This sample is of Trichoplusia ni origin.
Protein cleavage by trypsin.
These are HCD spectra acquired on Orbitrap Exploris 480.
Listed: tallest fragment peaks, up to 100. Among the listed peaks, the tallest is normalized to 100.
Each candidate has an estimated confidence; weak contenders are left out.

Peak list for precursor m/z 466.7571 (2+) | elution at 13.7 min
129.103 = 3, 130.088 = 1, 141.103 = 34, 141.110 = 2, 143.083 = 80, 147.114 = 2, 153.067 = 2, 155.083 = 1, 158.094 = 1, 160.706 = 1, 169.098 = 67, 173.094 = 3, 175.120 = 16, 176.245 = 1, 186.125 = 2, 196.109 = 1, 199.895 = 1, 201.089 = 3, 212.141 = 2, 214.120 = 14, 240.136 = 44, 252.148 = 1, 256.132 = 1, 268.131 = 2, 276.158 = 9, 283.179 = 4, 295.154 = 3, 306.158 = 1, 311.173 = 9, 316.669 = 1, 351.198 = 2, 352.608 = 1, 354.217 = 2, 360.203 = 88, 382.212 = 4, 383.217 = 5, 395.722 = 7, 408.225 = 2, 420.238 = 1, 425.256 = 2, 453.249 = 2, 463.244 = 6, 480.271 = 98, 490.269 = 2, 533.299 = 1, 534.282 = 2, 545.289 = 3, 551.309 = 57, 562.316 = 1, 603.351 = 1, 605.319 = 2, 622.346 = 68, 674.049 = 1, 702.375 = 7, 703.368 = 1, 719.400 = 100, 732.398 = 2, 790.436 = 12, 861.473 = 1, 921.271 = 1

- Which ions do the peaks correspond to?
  {"y1": 175.120, "y3": 383.217, "y4": 480.271, "y5": 551.309, "y5 2+": 276.158, "y6": 622.346, "y7": 719.400, "y7 2+": 360.203, "y8": 790.436, "y8 2+": 395.722, "y9": 861.473, "b2": 143.083, "b3": 214.120, "b4": 311.173, "b5": 382.212, "b6": 453.249, "y1-NH3": 158.094, "y2-NH3": 295.154, "y4-NH3": 463.244, "y5-NH3": 534.282, "y6-NH3": 605.319, "y7-NH3": 702.375, "b3-H2O": 196.109, "a3": 186.125, "a4": 283.179, "a5": 354.217, "a6": 425.256, "AP-CO internal": 141.103, "AP internal": 169.098, "AAP internal": 240.136, "PAH internal": 306.158, "PAAPA internal": 408.225, "PAAPAH internal": 545.289}

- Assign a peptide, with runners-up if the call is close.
  AAAPAAPAHR, probability 0.99

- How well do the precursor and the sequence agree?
  Against the calculated m/z of 466.7567, the error is +0.9 ppm.

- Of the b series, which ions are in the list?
  b2, b3, b4, b5 and b6.

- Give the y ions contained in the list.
  y1, y3, y4, y5, y6, y7, y8 and y9.

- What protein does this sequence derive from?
  Paired amphipathic helix protein Sin3a-like (LOC113506650, A0A7E5WWP7), residues 809 to 818.